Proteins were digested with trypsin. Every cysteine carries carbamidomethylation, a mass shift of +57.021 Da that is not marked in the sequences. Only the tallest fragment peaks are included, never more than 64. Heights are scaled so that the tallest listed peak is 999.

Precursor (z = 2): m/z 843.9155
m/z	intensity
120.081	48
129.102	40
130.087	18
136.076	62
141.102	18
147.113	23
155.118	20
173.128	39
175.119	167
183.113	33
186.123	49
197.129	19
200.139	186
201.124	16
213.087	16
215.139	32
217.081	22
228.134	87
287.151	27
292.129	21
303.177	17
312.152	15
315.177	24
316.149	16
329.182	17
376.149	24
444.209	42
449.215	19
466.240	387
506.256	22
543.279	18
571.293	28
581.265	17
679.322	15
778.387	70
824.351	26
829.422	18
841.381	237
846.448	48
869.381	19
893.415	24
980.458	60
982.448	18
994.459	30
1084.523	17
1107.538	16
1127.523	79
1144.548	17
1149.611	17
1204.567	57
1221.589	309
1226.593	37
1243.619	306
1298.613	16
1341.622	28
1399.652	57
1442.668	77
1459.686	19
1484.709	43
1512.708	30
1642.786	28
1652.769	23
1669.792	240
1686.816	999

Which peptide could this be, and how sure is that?
NLTDVFRPYDYQR [99%]

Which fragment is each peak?
175.119 -> y1+, 303.177 -> y2+, 466.240 -> y3+, 581.265 -> y4+, 841.381 -> y6+, 1144.548 -> y8+, 1243.619 -> y9+, 1459.686 -> y11+, 228.134 -> b2+, 329.182 -> b3+, 444.209 -> b4+, 543.279 -> b5+, 846.448 -> b7+, 1221.589 -> b10+, 1512.708 -> b12+, 449.215 -> y3-NH3+, 824.351 -> y6-NH3+, 980.458 -> y7-NH3+, 1127.523 -> y8-NH3+, 1226.593 -> y9-NH3+, 1341.622 -> y10-NH3+, 1442.668 -> y11-NH3+, 778.387 -> y12-NH3++, 312.152 -> b3-NH3+, 829.422 -> b7-NH3+, 1204.567 -> b10-NH3+, 200.139 -> a2+, 1484.709 -> a12+, 1686.816 -> precursor+, 197.129 -> int. LT-H2O, 215.139 -> int. LT, 217.081 -> int. TD, 292.129 -> int. YQ, 316.149 -> int. TDV, 376.149 -> int. PYD, 120.081 -> immonium F, 136.076 -> immonium Y

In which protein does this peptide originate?
Putative programmed cell death protein (A0A3Q0KMJ7), residues 142 to 154.

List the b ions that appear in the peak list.
b2, b3, b4, b5, b7, b10 and b12.

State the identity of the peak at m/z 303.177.
At m/z 303.177 the ion is y2+, which denotes the last 2 residues (QR), charge 1+.

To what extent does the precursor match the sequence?
Theory gives m/z 843.9154; the error is then +0.2 ppm.